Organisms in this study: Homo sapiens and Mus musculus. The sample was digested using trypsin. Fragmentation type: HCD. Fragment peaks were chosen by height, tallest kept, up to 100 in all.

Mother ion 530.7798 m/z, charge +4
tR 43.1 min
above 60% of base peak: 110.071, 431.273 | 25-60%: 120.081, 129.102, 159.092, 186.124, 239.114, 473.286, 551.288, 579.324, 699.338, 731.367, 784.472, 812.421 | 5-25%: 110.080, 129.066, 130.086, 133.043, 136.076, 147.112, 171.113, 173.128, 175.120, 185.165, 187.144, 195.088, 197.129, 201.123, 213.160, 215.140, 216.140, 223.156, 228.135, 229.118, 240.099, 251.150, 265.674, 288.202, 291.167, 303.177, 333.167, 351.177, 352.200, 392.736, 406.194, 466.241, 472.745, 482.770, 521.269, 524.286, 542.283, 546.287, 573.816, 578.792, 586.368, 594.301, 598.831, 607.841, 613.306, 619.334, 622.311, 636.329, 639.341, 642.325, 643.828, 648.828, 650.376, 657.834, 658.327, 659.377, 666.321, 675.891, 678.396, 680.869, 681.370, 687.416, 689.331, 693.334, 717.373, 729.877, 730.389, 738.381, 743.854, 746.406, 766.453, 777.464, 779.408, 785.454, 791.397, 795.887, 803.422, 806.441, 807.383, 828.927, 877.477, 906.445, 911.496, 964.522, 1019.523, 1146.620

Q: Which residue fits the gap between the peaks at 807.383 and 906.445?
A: Here the gap is 99.062, a match for valine (V) with its residue mass of 99.068.

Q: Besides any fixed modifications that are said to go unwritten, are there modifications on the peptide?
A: Nope.

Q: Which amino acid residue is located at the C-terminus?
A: It is lysine (K).

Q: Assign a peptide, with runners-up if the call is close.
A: NVHINDNVLHSAFEVGARK
Certainty: 99%
Close rivals: nothing close

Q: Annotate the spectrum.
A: imm. H = 110.071; imm. F = 120.081; internal-GA = 129.066; y1-H2O = 129.102; y1-NH3 = 130.086; y1 = 147.112; internal-VL-CO = 185.165; a2 = 186.124; internal-EV-CO = 201.123; internal-VL = 213.160; y4^2+ = 216.140; internal-HI-CO = 223.156; internal-IN = 228.135; internal-EV = 229.118; internal-HI = 251.150; y5^2+ = 265.674; b3-H2O = 333.167; b3 = 351.177; y4 = 431.273; y9^2+ = 482.770; y10-H2O^2+ = 542.283; y10^2+ = 551.288; b10^2+ = 578.792; y11-H2O^2+ = 598.831; y11^2+ = 607.841; b11-H2O^2+ = 613.306; b11^2+ = 622.311; y17^3+ = 636.329; b12-H2O^2+ = 648.828; b12^2+ = 657.834; y6 = 659.377; b6 = 693.334; b13^2+ = 731.367; b14^2+ = 795.887; y7 = 806.441; b7 = 807.383; y15^2+ = 828.927; y8 = 877.477; b8 = 906.445; y9 = 964.522; b9 = 1019.523

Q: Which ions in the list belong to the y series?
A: y1, y4, y5, y6, y7, y8, y9, y10, y11, y15 and y17.

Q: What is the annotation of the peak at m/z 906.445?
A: The ion b8 gives the peak at m/z 906.445; it corresponds to the first 8 residues (NVHINDNV), charge 1+.